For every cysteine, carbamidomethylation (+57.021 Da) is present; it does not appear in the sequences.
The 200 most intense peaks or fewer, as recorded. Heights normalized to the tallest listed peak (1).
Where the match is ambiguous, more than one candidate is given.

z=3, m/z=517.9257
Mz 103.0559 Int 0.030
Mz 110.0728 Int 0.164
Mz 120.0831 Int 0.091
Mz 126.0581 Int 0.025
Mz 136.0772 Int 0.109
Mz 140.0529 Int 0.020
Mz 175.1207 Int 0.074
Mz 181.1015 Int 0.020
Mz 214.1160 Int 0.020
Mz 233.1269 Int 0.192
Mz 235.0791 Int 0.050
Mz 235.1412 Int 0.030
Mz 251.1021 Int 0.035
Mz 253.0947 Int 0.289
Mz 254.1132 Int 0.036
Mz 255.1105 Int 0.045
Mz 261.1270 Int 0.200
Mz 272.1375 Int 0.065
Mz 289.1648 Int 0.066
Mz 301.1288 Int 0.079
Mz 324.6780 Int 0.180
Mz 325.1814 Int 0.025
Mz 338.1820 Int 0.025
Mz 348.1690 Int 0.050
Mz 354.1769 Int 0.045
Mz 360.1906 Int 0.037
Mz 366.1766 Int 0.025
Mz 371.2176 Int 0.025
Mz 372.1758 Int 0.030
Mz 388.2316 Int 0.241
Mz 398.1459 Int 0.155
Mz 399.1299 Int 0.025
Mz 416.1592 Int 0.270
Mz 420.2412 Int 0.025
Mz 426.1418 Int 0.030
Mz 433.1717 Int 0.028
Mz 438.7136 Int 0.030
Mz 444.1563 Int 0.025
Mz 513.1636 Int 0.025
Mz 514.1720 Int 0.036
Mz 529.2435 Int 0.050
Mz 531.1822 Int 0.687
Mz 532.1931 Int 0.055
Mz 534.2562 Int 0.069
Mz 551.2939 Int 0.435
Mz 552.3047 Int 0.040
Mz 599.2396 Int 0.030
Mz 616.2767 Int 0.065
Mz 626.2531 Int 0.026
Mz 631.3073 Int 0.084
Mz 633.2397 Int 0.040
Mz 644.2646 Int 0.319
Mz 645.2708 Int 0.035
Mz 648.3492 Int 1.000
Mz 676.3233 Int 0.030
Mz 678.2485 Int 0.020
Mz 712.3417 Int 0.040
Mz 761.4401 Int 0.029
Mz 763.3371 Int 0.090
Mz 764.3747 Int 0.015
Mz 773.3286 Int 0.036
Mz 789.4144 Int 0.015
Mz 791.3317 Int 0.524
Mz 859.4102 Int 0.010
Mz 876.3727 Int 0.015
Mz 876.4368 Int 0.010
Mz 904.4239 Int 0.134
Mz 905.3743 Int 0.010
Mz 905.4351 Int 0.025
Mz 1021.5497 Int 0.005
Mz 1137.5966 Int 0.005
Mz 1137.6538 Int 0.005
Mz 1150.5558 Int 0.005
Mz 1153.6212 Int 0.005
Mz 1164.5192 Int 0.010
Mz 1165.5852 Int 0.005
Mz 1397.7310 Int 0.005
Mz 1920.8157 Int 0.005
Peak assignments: y1 (175.12); y2 (289.16); y3 (388.23); y4 (551.29); y5 (648.35); y5++ (324.68); y6 (761.44); b3 (416.16); b4 (531.18); b5 (644.26); b6 (791.33); b7 (904.42); b9 (1164.52); y2-NH3 (272.14); y5-NH3 (631.31); b3-H2O (398.15); b4-H2O (513.16); b5-H2O (626.25); b6-H2O (773.33); a2 (251.10); a5 (616.28); int. HD (253.09); int. YH (301.13); int. PYV (360.19); int. HDI (366.18); int. YHDI (529.24); imm H (110.07); imm F (120.08); imm Y (136.08); y5++ isotope (325.18); b5 isotope (645.27); b7 isotope (905.44)
Top hit: DYHDIFLPYVNR
Confidence in the match: 99%
Modifications: none | Bonds covered: 9 of 11 | Peptide ends: one end was not made by the enzyme | Stretches of unproven order: D1-H3

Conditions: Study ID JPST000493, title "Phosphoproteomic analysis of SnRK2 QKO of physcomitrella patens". The sample: organism: Physcomitrella patens. Proteolytic enzyme: trypsin. MS/MS acquired on TripleTOF 5600.